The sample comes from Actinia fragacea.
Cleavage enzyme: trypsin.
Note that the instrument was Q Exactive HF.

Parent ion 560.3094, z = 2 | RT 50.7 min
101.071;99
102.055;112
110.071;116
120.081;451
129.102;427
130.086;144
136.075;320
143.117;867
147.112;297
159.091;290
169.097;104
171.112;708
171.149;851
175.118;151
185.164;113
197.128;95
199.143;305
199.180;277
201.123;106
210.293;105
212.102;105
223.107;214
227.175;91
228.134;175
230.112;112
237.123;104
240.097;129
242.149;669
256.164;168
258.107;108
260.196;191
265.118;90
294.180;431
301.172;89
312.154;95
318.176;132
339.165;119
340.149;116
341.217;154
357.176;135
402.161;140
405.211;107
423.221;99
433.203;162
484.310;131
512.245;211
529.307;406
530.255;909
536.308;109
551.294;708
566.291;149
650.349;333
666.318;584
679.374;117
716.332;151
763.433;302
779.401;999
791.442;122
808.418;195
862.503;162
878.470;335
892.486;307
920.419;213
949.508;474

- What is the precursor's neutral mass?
  Computed: 1118.604 Da. Method: (m/z − 1.00728) × 2.

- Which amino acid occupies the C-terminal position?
  Arginine, written R.

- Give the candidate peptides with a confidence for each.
  GIAVLDVNYR - near certain, 99%

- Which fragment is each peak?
  779.401 y6
143.117 a2
551.294 y4
171.112 b2
242.149 b3
666.318 y5
949.508 y8
878.470 y7
136.075 Y immonium
341.217 b4
175.118 y1

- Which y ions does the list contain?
  y1, y4, y5, y6, y7 and y8.

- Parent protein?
  Uncharacterized protein LOC116297910 (LOC116297910, A0A6P8I3Q6, Actinia tenebrosa), residues 442 to 451.

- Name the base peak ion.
  m/z 779.401 is due to y6, that is, the last 6 residues (LDVNYR), charge 1+.

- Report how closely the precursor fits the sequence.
  That is an error of -3.7 ppm, since the calculated m/z is 560.3115.